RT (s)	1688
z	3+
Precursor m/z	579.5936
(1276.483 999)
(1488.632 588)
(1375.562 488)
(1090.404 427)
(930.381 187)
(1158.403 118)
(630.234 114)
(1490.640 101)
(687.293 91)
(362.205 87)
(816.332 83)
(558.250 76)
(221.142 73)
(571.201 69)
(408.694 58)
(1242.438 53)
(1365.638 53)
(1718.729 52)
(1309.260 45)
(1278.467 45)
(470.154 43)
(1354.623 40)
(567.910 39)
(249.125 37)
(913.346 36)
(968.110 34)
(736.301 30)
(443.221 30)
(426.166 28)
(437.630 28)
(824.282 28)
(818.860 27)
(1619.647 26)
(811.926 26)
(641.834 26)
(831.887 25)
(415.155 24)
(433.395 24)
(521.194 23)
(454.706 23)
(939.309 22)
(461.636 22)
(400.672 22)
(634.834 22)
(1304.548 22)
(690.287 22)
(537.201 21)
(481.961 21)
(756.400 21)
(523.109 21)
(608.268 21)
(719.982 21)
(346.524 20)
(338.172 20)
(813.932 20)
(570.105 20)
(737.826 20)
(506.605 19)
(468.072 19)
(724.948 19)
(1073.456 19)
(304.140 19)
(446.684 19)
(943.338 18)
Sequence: TFLVWC(+57.02)NEEDHMR
Chance of being right: 99%
Calculated monoisotopic mass: 1735.7447 Da
Precursor mass error: +8.2 ppm
Cleavages seen: 9 of 12
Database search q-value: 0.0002
Neutral mass: 1735.759 Da
Stretches of unproven order: T1-F2, H11-R13
Labelled peaks:
ion	m/z
b2	249.125
b3	362.205
y3	443.221
y8-NH3(2+)	537.201
y4	558.250
y9-NH3(2+)	630.234
y5	687.293
y11-NH3(2+)	736.301
y6	816.332
y7-NH3	913.346
y7	930.381
y8	1090.404
y9	1276.483
y10	1375.562
y11	1488.632

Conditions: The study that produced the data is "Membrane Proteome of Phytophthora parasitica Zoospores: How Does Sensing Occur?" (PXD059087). The sample is from Phytophthora nicotianae. Proteins were cut into peptides with trypsin. Analysis was carried out on timsTOF Pro.